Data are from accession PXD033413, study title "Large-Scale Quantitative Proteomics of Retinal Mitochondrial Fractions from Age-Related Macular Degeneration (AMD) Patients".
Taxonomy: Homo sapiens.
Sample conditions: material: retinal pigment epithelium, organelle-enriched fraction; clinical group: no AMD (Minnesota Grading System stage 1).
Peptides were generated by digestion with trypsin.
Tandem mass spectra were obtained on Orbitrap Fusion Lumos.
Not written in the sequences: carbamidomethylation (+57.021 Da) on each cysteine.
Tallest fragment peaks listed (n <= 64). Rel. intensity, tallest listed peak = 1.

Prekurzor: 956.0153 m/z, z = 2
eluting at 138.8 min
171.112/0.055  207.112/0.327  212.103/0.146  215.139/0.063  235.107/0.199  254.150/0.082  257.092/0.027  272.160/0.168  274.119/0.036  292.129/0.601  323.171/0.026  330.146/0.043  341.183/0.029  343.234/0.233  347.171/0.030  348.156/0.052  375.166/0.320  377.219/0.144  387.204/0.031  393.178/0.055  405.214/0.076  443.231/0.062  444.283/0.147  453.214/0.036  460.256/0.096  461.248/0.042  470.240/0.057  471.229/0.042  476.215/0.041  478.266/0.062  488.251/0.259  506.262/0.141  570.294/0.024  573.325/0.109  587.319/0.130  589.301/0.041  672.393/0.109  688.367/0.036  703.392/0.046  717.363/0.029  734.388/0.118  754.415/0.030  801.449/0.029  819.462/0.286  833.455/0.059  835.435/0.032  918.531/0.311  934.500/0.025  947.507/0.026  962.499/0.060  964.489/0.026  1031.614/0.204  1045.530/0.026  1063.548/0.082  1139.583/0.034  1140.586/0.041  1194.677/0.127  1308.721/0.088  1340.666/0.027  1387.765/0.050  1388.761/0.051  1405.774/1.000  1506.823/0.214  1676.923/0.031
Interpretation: SFGLTPNYIVFVETPVK
Confidence: very high, 99%
Next best: nothing close
Modified residues: none
Theoretical neutral mass: 1910.0190 Da
Mass error: -1.5 ppm
Share of listed intensity explained: 84%
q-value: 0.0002
Protein match: Retinoid isomerohydrolase (RPE65, Q16518)
Location: 242-258
Stretches of unproven order: S1-F2, P15-K17
Assigned peaks: 343.23 y3 +PVK, 444.28 y4 +T, 573.33 y5 +E, 672.39 y6 +V, 819.46 y7 +F, 918.53 y8 +V, 1031.61 y9 +I, 1194.68 y10 +Y, 1308.72 y11 +N, 1405.77 y12 +P, 703.39 y12++, 1506.82 y13 +T, 1676.92 y15 +GL, 235.11 b2 +SF, 292.13 b3 +G, 405.21 b4 +L, 506.26 b5 +T, 717.36 b7 +PN, 801.45 y7-H2O, 1387.77 y12-H2O, 274.12 b3-H2O, 387.20 b4-H2O, 488.25 b5-H2O, 207.11 a2, 377.22 a4, 478.27 a5, 947.51 p-NH3++, 171.11 internal GL, 212.10 internal PN, 215.14 internal LT, 254.15 internal GLT-H2O, 272.16 internal GLT, 375.17 internal PNY, 476.22 internal TPNY, 587.32 internal PNYIV, 734.39 internal PNYIVF, 1388.76 y12-H2O M+1